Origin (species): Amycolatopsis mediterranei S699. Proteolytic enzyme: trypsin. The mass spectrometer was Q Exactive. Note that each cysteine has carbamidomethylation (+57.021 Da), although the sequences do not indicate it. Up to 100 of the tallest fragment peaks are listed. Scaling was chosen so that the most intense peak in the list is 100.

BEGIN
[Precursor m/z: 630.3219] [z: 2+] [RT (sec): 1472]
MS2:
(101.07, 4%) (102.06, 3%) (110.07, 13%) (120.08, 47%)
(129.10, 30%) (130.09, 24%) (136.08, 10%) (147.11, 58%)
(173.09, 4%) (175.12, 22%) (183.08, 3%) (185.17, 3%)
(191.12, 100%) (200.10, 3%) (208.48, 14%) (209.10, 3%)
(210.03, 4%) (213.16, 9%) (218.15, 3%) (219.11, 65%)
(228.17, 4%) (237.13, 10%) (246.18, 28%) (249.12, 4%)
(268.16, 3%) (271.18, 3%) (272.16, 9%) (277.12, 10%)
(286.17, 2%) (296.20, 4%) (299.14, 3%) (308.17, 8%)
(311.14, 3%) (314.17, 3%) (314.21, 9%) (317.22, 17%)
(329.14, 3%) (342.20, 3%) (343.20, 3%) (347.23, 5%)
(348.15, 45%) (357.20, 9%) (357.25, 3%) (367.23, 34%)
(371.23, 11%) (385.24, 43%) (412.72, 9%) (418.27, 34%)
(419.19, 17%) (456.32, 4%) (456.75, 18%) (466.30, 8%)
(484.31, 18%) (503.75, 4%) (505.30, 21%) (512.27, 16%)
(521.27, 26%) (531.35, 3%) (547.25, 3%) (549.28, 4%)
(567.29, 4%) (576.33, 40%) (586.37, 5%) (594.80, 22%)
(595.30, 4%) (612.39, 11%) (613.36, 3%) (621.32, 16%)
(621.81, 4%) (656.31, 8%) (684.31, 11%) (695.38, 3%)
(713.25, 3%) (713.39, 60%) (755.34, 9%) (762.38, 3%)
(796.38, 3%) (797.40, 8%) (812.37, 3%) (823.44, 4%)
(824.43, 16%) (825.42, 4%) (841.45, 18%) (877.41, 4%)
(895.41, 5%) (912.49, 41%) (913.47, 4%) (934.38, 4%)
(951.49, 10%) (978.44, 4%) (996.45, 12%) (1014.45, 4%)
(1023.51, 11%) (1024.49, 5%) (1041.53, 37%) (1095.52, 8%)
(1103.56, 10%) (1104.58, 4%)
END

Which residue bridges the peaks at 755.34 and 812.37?
The observed gap, 57.03, agrees with the residue mass of glycine (G), 57.02.

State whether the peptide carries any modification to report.
No modifications to list.

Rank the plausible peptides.
#1 AFEAQHAGTTVK [high]

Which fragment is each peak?
101.07: imm Q
102.06: imm E
110.07: imm H
120.08: imm F
129.10: y1-H2O
130.09: y1-NH3
147.11: y1
191.12: a2
200.10: internal-AQ
209.10: internal-HA
219.11: b2
228.17: y2-H2O
246.18: y2
249.12: internal-FE-CO
277.12: internal-FE
347.23: y3
348.15: b3
357.20: y7²⁺
412.72: y8-NH3²⁺
419.19: b4
456.75: y9²⁺
505.30: y5
512.27: y10-H2O²⁺
521.27: y10²⁺
547.25: b5
576.33: y6
594.80: y11²⁺
621.32: precursor-H2O²⁺
621.81: precursor-NH3²⁺
656.31: a6
684.31: b6
713.39: y7
755.34: b7
812.37: b8
823.44: y8-H2O
824.43: y8-NH3
841.45: y8
895.41: b9-H2O
912.49: y9
996.45: b10-H2O
1014.45: b10
1023.51: y10-H2O
1041.53: y10
1095.52: b11-H2O

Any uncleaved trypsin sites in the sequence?
There are none.

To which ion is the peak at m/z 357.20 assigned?
The identity of the m/z 357.20 peak is y7²⁺: the last 7 residues (HAGTTVK), charge 2+.